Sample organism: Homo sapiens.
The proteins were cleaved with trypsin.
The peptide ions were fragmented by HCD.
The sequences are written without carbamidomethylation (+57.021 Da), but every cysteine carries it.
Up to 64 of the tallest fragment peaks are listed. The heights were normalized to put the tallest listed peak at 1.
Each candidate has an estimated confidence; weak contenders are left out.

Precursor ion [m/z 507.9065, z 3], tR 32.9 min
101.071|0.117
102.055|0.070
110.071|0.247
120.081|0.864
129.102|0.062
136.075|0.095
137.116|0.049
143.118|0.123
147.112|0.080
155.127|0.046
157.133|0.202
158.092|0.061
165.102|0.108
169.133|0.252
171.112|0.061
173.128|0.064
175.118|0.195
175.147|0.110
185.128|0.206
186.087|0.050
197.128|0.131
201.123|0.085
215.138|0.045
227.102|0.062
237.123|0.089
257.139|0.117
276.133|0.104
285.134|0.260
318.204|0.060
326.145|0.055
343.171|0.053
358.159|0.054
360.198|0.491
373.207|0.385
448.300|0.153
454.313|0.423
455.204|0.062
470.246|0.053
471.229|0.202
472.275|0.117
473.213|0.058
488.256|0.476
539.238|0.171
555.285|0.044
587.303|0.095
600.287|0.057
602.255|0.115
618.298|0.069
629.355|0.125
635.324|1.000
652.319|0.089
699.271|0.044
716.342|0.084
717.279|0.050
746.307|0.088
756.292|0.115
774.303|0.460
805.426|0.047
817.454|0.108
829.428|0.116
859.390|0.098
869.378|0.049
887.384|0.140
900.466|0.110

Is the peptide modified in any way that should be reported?
No, none to report.

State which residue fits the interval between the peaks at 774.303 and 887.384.
For a gap of 113.081, the match is leucine or isoleucine (L/I), with residue mass 113.084.

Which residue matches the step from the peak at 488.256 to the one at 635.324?
The two peaks differ by 147.068; this matches phenylalanine (F), residue mass 147.068.

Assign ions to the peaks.
imm(Q) = 101.071 | imm(E) = 102.055 | imm(H) = 110.071 | imm(F) = 120.081 | GI-CO internal = 143.118 | y1-NH3 = 158.092 | GI internal = 171.112 | y1 = 175.118 | QG internal = 186.087 | a2 = 257.139 | FQ internal = 276.133 | b2 = 285.134 | y3-NH3 = 343.171 | y3 = 360.198 | b4-H2O = 455.204 | y4-H2O = 470.246 | y4-NH3 = 471.229 | b4 = 473.213 | y4 = 488.256 | b5 = 602.255 | y5-NH3 = 618.298 | y5 = 635.324 | b6-H2O = 699.271 | b6 = 717.279 | a7 = 746.307 | b7-H2O = 756.292 | b7 = 774.303 | y7 = 805.426 | a8 = 859.390 | b8-H2O = 869.378 | b8 = 887.384

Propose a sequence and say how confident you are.
HFSTEDGIFQGQR [very high, 99%]

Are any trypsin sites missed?
Zero.

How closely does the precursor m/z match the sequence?
The error is -2.1 ppm, given a calculated m/z of 507.9075.

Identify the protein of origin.
WD repeat-containing protein 74 (WDR74, Q6RFH5), residues 69 to 81.

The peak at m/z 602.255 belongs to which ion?
Ion: b5. m/z: 602.255. Corresponds to the first 5 residues (HFSTE), charge 1+.